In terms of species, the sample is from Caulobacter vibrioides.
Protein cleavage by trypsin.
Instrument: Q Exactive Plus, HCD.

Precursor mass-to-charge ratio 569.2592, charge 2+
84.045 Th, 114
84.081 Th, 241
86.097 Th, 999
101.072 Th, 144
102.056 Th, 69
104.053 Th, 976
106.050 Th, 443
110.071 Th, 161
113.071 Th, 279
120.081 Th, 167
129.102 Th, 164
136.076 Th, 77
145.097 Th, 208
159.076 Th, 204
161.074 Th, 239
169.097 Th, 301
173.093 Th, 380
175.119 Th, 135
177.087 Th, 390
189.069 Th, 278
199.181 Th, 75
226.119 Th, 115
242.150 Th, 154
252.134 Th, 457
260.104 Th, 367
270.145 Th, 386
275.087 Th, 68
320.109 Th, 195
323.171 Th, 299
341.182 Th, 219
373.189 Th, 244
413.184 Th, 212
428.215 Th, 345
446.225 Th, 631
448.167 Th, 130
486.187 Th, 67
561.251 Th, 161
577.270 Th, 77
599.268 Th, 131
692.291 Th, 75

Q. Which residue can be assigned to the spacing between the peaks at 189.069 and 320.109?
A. For a gap of 131.040, the match is methionine (M), with residue mass 131.040.

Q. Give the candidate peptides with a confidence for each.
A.
* GMMQLMPATAS	0.99

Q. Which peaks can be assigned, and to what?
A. imm(Q-NH3) = 84.05, imm(L/I) = 86.10, imm(Q) = 101.07, imm(M) = 104.05, y(1) = 106.05, int(AT-CO) = 145.10, y(2)-H2O = 159.08, a(2) = 161.07, int(PA) = 169.10, int(AT) = 173.09, y(2) = 177.09, b(2) = 189.07, int(QL) = 242.15, int(PAT-H2O) = 252.13, int(PAT) = 270.15, b(3) = 320.11, int(PATA) = 341.18, int(MQL) = 373.19, y(5)-H2O = 428.22, y(5) = 446.23, b(4) = 448.17, b(5) = 561.25, y(6) = 577.27, b(6) = 692.29

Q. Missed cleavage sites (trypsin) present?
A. There are none.